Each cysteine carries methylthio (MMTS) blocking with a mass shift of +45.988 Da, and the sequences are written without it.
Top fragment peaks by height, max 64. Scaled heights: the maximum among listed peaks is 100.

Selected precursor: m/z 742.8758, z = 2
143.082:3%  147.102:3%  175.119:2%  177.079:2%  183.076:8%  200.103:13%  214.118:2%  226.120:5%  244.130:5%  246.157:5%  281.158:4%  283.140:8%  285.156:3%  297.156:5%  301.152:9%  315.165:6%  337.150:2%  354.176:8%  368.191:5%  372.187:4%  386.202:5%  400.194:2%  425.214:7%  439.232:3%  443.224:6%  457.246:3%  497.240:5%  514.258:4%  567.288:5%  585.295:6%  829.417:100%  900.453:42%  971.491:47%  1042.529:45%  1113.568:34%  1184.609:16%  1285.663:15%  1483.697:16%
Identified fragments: y1 +R (175.119), y2 +A (246.157), y8 (829.417), y9 +A (900.453), y10 +A (971.491), y11 +A (1042.529), y12 +A (1113.568), y13 +A (1184.609), y14 +T (1285.663), b2 +AQ (200.103), b3 +T (301.152), b4 +A (372.187), b5 +A (443.224), b6 +A (514.258), b7 +A (585.295), b2-NH3 (183.076), b3-H2O (283.140), b4-H2O (354.176), b5-H2O (425.214), b6-NH3 (497.240), b7-H2O (567.288), internal-AA (143.082), internal-AAA (214.118), internal-TAA-H2O (226.120), internal-TAA (244.130), internal-AAAA (285.156), internal-TAAA (315.165)
Interpretation: AQTAAAAAPASQAEAR (0.99)
Modifications: none
Formula: C60H101N21O23
Calculated mass: 1483.7379 Da
Precursor mass error: -0.6 ppm
Matched intensity: 89%
Bonds covered: 9 of 15
Source protein: Succinate dehydrogenase [ubiquinone] iron-sulfur subunit, mitochondrial (sdhb, A0AAD8CTH6)
Precursor neutral mass: 1483.737 Da
Specificity: one end was not made by the enzyme

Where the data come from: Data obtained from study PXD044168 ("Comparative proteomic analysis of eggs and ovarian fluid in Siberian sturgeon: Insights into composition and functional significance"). Source species: Acipenser baerii. Comparative proteomic study of eggs and ovarian fluid collected from the same five hormonally stimulated Siberian sturgeon females in the spawning season. The aim was to characterise the protein composition of both materials and identify differentially abundant proteins and their functions. Protein digestion was performed with trypsin. Instrument = Orbitrap Exploris 480.